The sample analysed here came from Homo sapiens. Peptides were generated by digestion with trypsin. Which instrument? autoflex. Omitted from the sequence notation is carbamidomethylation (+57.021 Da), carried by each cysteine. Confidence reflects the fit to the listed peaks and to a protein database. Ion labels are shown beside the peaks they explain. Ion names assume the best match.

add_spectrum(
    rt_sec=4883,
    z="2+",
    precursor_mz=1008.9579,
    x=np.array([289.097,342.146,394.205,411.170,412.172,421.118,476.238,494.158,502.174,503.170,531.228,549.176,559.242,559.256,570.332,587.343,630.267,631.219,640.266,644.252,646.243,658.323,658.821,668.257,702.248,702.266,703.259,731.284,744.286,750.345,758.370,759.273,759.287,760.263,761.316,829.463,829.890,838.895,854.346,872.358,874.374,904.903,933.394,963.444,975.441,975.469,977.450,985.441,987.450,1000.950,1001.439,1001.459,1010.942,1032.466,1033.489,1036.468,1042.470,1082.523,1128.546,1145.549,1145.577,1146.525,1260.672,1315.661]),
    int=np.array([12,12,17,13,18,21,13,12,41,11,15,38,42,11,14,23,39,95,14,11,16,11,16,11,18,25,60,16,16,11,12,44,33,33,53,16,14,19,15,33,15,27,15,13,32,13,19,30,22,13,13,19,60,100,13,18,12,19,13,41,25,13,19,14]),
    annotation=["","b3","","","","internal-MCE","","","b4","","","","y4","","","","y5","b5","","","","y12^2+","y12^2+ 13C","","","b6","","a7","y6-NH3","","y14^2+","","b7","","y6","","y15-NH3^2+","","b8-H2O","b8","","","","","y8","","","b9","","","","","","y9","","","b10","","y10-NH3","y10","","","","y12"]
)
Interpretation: [Gln->pyro-Glu]-QVMCEAGLLGTLMASCHR (confident, 99%)
Mass error: -1.8 ppm
Bonds covered: 11 of 17
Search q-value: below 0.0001
Protein: WD repeat- and FYVE domain-containing protein 4 (WDFY4, Q6ZS81)
Residues: 875-892
Precursor neutral mass: 2015.901 Da
Residues whose order the peaks leave open: Q1-M3, T11-L12, S15-R18